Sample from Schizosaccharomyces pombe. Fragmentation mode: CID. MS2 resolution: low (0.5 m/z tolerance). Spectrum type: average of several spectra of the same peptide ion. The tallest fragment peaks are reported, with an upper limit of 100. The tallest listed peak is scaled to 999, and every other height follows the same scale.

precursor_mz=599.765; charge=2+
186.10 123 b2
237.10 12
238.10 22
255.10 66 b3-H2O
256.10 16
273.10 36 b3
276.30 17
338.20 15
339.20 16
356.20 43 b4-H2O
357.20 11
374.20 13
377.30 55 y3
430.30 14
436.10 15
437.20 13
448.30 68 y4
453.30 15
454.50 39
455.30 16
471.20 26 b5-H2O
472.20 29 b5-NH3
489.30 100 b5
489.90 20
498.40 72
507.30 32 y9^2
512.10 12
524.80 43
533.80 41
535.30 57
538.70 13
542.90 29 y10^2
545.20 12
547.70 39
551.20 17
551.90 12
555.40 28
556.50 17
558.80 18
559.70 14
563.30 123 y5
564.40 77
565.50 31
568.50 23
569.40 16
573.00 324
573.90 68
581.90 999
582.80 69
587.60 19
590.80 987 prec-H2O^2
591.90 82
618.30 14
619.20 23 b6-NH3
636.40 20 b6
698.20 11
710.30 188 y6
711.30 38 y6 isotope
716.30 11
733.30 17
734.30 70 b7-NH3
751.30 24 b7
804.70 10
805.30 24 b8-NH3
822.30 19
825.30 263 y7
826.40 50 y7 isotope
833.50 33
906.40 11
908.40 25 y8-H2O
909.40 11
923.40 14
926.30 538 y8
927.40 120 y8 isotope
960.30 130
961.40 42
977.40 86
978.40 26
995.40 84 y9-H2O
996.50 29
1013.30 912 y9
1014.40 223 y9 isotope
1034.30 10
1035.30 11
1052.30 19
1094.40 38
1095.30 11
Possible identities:
1) NASTDFDATEK, 99%
Modifications: none | Share of listed intensity explained: 60% | Order not shown by the fragments: T9-K11